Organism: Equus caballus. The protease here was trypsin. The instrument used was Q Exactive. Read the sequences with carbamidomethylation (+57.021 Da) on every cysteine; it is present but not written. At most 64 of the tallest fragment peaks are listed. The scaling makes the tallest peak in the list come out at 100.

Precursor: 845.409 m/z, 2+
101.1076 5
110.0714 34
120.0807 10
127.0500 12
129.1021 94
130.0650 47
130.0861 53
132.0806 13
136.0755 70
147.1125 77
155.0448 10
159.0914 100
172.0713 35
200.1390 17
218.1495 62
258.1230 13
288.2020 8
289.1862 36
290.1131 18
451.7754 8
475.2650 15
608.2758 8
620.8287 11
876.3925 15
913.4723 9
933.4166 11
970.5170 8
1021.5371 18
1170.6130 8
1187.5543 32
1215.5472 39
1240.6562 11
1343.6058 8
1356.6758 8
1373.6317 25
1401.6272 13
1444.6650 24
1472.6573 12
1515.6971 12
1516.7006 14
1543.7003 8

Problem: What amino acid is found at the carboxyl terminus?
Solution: That is lysine (K).

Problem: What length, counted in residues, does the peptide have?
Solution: 17 amino acid residues.

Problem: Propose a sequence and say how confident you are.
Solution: GNYDAAQRGPGGAWAAK (99%)

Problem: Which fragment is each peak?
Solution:
W immonium	159.0914
y1-H2O	129.1021
y1	147.1125
Y immonium	136.0755
y2	218.1495
y1-NH3	130.0861
b13	1215.5472
y3	289.1862
b2	172.0713
a13	1187.5543
a14	1373.6317
a15	1444.6650
y2-H2O	200.1390
y4	475.2650
b8	876.3925
a16 M+1	1516.7006
b14	1401.6272
int. AW	258.1230
b15	1472.6573
a16	1515.6971
y13 2+	620.8287
y13	1240.6562
b9	933.4166
b2-NH3	155.0448
b13 2+	608.2758
y10	970.5170
b16	1543.7003
K immonium	101.1076

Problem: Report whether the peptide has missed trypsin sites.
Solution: Number missed: 1, directly after R8.